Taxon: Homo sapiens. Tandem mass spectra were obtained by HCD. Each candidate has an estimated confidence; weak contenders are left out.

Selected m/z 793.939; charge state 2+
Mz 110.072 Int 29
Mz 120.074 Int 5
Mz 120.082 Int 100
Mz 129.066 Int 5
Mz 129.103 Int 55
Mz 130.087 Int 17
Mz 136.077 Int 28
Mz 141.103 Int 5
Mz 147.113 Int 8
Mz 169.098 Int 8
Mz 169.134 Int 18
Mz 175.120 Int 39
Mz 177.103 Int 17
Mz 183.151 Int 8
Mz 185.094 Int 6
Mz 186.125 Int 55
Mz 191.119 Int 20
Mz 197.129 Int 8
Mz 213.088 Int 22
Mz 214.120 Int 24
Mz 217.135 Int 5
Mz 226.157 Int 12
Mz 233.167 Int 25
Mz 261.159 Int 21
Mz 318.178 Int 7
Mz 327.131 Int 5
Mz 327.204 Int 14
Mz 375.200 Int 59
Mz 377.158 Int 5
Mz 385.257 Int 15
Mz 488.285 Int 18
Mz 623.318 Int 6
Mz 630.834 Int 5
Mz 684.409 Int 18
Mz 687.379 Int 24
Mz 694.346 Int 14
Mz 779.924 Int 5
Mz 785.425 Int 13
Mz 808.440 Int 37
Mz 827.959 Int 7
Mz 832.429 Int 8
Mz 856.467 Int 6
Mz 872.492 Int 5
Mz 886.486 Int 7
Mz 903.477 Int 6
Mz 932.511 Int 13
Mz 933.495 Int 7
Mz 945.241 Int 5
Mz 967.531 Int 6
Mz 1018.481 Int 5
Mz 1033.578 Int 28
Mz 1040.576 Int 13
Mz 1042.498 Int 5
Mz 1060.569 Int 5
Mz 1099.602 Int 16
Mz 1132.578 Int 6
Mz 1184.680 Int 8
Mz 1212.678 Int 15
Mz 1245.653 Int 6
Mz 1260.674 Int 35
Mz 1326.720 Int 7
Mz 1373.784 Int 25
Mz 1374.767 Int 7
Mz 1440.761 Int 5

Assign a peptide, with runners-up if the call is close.
1. NVLGYERAPVIGGGGK | 99%

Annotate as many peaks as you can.
129.103	y1-H2O
130.087	y1-NH3
136.077	immonium Y
147.113	y1
186.125	a2
214.120	b2
261.159	y3
318.178	y4
327.204	b3
375.200	y5
488.285	y6
630.834	y13 2+
684.409	y8
687.379	y14 2+
785.425	p-NH3 2+
832.429	b7
903.477	b8
1040.576	y11
1099.602	b10
1184.680	a11
1212.678	b11
1260.674	y13
1326.720	b13
1440.761	b15

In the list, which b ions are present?
b2, b3, b7, b8, b10, b11, b13 and b15.